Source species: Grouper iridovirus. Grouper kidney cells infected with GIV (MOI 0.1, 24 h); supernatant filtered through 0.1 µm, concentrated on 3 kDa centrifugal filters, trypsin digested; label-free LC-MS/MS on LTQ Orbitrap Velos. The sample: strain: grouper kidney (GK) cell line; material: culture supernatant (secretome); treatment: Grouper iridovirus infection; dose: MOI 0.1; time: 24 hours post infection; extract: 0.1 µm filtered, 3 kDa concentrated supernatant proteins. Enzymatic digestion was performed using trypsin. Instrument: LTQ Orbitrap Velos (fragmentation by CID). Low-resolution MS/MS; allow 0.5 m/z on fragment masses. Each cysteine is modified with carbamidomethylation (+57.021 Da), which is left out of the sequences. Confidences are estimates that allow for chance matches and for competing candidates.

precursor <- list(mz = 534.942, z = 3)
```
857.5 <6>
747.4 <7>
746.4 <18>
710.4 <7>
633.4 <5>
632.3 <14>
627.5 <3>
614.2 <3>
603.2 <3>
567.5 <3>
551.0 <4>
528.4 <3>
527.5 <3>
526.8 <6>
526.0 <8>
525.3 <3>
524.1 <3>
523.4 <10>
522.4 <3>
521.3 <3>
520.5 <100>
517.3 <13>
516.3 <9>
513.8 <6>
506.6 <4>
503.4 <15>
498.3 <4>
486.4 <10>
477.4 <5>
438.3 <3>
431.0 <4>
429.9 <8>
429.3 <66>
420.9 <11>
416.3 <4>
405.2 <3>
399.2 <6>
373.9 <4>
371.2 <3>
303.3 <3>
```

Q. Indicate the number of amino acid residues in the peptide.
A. The peptide is 13 residues long.

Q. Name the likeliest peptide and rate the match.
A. YKELPDPQESIQR
How sure: 99%
Also possible: none found

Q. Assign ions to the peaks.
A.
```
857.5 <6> [y7]
747.4 <7> [b6 13C]
746.4 <18> [b6]
710.4 <7> [none]
633.4 <5> [y5 13C]
632.3 <14> [y5]
627.5 <3> [none]
614.2 <3> [none]
603.2 <3> [none]
567.5 <3> [none]
551.0 <4> [b9 2+]
528.4 <3> [none]
527.5 <3> [none]
526.8 <6> [none]
526.0 <8> [none]
525.3 <3> [none]
524.1 <3> [none]
523.4 <10> [none]
522.4 <3> [none]
521.3 <3> [none]
520.5 <100> [none]
517.3 <13> [b4-NH3]
516.3 <9> [b4-H2O]
513.8 <6> [none]
506.6 <4> [none]
503.4 <15> [y4]
498.3 <4> [none]
486.4 <10> [b8 2+]
477.4 <5> [none]
438.3 <3> [none]
431.0 <4> [none]
429.9 <8> [none]
429.3 <66> [y7 2+]
420.9 <11> [none]
416.3 <4> [y3]
405.2 <3> [none]
399.2 <6> [none]
373.9 <4> [none]
371.2 <3> [none]
303.3 <3> [y2]
```

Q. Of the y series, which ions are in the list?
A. y2, y3, y4, y5 and y7.

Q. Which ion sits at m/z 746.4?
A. m/z 746.4: b6, the first 6 residues (YKELPD), charge 1+.

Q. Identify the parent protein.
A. Serotransferrin (TF, Q29443, Bos taurus), residues 154 to 166.